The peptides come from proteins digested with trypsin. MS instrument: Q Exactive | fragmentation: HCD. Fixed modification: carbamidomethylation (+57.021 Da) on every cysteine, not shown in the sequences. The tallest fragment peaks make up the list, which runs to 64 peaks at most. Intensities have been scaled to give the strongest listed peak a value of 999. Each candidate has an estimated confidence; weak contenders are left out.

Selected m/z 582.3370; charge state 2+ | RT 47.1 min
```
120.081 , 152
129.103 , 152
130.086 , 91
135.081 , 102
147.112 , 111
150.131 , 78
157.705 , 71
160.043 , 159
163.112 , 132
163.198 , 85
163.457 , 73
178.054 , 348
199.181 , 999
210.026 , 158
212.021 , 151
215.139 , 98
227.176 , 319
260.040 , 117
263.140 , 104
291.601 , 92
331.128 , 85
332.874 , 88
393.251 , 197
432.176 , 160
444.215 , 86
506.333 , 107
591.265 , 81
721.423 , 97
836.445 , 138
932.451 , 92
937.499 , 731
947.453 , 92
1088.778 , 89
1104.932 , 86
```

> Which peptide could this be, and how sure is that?
IITDNTLFVK
Confidence: secure

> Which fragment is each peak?
199.181: a2
937.499: y8
227.176: b2
393.251: y3
432.176: int. TDNT
120.081: F immonium
129.103: y1-H2O
836.445: y7
147.112: y1
506.333: y4
215.139: int. IT
721.423: y6
130.086: y1-NH3

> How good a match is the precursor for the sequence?
The theoretical value, m/z 582.3372, yields a relative error of -0.3 ppm.

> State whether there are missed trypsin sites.
None were missed.

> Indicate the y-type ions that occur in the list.
y1, y3, y4, y6, y7 and y8.

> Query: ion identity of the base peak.
The peak at m/z 199.181 is the ion a2, which here means the first 2 residues (II), charge 1+, minus CO.